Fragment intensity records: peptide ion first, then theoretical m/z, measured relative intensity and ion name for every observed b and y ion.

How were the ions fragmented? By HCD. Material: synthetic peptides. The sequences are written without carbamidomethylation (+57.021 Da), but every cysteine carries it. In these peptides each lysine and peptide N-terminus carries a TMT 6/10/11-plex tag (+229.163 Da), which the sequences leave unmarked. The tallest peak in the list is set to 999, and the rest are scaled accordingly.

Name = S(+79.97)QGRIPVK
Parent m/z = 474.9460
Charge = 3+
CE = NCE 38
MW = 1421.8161
572.397[999] <y(3)>
369.678[879] <b(4)^2>
376.276[639] <y(1)>
286.702[320] <y(3)^2>
475.344[280] <y(2)>
513.835[230] <y(7)^2>
449.805[170] <y(6)^2>
685.481[170] <y(4)>
397.169[100] <b(1)>
426.221[100] <b(5)^2>
421.295[60] <y(5)^2>
582.249[30] <b(3)>
343.244[20] <y(4)^2>
524.281[20] <b(7)^2>

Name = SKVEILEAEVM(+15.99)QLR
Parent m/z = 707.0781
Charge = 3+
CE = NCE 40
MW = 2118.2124
451.789[999] <b(4)^2>
629.395[579] <b(7)^2>
729.434[509] <b(9)^2>
508.331[410] <b(5)^2>
664.913[390] <b(8)^2>
175.119[350] <y(1)>
564.873[350] <b(6)^2>
337.734[120] <b(2)^2>
387.268[110] <b(3)^2>
902.571[110] <b(4)>
778.969[90] <b(10)^2>
416.262[60] <y(3)>
1015.655[60] <b(5)>
317.202[50] <b(1)>
288.203[40] <y(2)>
1257.782[40] <b(7)>
674.460[30] <b(2)>
773.529[30] <b(3)>
862.445[30] <y(7)>
1128.739[30] <b(6)>
991.488[20] <y(8)>
1104.572[20] <y(9)>
1328.819[20] <b(8)>
1457.862[20] <b(9)>
563.297[10] <y(4)>
791.408[10] <y(6)>

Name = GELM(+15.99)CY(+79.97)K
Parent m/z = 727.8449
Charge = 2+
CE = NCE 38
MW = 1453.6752
416.234[999] <b(2)>
529.318[589] <b(3)>
376.276[320] <y(1)>
779.336[230] <y(3)>
287.192[220] <b(1)>
619.305[200] <y(2)>
676.354[70] <b(4)>
926.371[50] <y(4)>
1079.414[40] <b(6)>

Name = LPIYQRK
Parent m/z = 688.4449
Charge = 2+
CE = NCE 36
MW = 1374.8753
1033.636[999] <y(6)>
343.254[659] <b(1)>
517.321[260] <y(6)^2>
376.276[210] <y(1)>
1000.614[60] <b(6)>
553.391[50] <b(3)>
823.499[40] <y(4)>
844.513[40] <b(5)>
716.454[30] <b(4)>
440.307[20] <b(2)>
500.811[20] <b(6)^2>
532.377[20] <y(2)>
936.583[20] <y(5)>